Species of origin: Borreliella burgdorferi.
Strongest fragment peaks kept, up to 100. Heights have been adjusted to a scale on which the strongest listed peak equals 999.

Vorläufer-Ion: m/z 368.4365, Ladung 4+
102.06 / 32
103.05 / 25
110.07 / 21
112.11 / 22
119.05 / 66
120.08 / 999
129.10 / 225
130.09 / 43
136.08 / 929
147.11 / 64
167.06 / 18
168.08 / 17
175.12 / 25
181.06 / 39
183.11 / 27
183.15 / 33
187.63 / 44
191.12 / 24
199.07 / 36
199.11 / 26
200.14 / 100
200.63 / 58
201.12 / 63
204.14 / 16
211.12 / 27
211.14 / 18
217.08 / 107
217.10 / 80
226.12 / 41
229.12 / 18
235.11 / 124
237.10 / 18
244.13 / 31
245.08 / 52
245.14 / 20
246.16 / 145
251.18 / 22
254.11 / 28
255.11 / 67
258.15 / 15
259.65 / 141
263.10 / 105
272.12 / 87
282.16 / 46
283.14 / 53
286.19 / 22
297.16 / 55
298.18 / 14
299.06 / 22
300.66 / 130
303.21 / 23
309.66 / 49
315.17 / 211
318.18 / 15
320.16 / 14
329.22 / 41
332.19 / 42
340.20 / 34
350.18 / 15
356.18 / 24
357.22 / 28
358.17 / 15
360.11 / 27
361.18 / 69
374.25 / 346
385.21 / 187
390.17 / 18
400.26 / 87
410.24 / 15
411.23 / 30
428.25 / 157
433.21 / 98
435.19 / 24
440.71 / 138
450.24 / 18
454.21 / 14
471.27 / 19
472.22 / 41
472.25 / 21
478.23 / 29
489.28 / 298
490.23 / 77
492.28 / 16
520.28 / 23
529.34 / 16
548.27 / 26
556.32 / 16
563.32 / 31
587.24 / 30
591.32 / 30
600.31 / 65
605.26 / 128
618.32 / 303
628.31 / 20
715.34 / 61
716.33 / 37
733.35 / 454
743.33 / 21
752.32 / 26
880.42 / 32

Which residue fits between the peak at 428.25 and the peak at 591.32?
A difference of 163.07 is observed; it matches tyrosine (Y), residue mass 163.06.

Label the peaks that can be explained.
- 147.11: y_1+ +K
- 303.21: y_2+ +R
- 374.25: y_3+ +A
- 187.63: y_3++
- 489.28: y_4+ +D
- 245.14: y_4++
- 618.32: y_5+ +E
- 309.66: y_5++
- 733.35: y_6+ +N(+0.98)
- 880.42: y_7+ +F
- 440.71: y_7++
- 200.14: b_2+ +AK
- 315.17: b_3+ +D
- 428.25: b_4+ +I
- 591.32: b_5+ +Y
- 129.10: y_1-H2O+
- 130.09: y_1-NH3+
- 286.19: y_2-NH3+
- 471.27: y_4-H2O+
- 472.25: y_4-NH3+
- 600.31: y_5-H2O+
- 300.66: y_5-H2O++
- 715.34: y_6-H2O+
- 358.17: y_6-H2O++
- 183.11: b_2-NH3+
- 297.16: b_3-H2O+
- 410.24: b_4-H2O+
- 411.23: b_4-NH3+
- 361.18: b_6-NH3++
- 400.26: a_4+
- 563.32: a_5+
- 201.12: internal DI-CO
- 217.08: internal N(+0.98)E-CO
- 229.12: internal DI
- 235.11: internal FN(+0.98)-CO
- 244.13: internal KD
- 245.08: internal N(+0.98)E
- 263.10: internal FN(+0.98)
- 357.22: internal KDI
- 360.11: internal N(+0.98)ED
- 472.22: internal EDAR
- 520.28: internal KDIY
- 102.06: immonium E
- 120.08: immonium F
- 136.08: immonium Y
- 716.33: y_6-H2O+ 13C

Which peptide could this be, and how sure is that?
{"AKDIYFN(+0.98)EDARK": "almost certain"}